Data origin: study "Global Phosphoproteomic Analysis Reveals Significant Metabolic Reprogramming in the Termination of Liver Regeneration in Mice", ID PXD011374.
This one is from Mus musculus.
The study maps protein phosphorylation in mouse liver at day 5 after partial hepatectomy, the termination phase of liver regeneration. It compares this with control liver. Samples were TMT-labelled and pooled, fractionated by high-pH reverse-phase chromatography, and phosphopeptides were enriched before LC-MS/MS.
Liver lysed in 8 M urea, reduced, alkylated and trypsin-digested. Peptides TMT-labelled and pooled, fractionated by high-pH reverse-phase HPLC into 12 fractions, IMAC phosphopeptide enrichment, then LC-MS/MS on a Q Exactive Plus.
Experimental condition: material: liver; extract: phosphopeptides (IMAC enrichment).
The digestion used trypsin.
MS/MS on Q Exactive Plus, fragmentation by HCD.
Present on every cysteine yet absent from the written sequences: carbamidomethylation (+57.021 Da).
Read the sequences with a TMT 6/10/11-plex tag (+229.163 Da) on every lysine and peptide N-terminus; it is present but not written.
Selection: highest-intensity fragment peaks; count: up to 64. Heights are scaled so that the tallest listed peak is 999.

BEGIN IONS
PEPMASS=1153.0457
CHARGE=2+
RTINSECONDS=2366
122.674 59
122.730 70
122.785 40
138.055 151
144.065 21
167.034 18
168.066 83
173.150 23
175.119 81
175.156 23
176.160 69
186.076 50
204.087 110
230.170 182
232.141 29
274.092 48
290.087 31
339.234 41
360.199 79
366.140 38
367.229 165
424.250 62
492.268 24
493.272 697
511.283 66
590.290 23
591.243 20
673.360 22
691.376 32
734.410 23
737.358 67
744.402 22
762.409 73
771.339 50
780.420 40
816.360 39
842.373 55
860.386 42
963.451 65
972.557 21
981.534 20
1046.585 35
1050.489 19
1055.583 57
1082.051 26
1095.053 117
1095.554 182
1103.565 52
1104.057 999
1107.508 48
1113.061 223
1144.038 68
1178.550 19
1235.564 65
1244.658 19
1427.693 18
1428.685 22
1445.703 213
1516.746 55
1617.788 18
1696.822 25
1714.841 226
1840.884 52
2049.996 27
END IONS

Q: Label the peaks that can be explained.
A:
  175.119 y1
  230.170 intact tag
  232.141 y2
  339.234 a1
  360.199 y3
  367.229 b1
  424.250 b2
  493.272 b3-98
  590.290 y5
  691.376 b5-98
  737.358 y6
  762.409 b6-98
  771.339 b5-18
  842.373 b6-18
  860.386 b6
  963.451 y8
  1050.489 y9
  1104.057 p-98(2+)
  1107.508 y10
  1144.038 p-18(2+)
  1178.550 y11
  1235.564 y12
  1244.658 b12-98
  1427.693 y14-18
  1428.685 y14-17
  1445.703 y14
  1516.746 y15
  1617.788 y16
  1696.822 y17-18
  1714.841 y17
  1840.884 y19-98

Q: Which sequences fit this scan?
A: HGS[Phospho]PTAPIGAGSPEFTEQGR - 99%